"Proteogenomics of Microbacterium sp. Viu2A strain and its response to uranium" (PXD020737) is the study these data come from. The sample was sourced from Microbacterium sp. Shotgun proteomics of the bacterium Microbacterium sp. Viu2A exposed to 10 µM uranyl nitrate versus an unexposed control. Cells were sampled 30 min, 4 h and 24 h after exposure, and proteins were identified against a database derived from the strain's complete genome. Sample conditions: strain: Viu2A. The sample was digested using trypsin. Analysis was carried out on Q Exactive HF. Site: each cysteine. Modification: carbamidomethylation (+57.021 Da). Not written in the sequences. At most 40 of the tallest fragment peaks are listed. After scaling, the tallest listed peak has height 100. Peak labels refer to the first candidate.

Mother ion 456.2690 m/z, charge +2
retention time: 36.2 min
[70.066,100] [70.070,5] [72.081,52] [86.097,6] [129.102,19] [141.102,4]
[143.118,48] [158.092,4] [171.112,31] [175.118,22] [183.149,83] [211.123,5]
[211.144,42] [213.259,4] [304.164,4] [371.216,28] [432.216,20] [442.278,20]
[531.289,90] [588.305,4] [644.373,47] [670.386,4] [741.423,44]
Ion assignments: 175.118 -> y1 +R, 304.164 -> y2 +E, 432.216 -> y3 +Q, 531.289 -> y4 +V, 644.373 -> y5 +L, 741.423 -> y6 +P, 371.216 -> y6(2+), 171.112 -> b2 +VA, 158.092 -> y1-17, 143.118 -> a2, 183.149 -> int(PL-28), 211.144 -> int(PL), 70.066 -> immonium P, 72.081 -> immonium V, 86.097 -> immonium L/I
Best candidate: VAPLVQER (confident, 99%)
Modified residues: none
Monoisotopic mass: 910.5236 Da
Bond coverage: 6 of 7
Neutral mass: 910.523 Da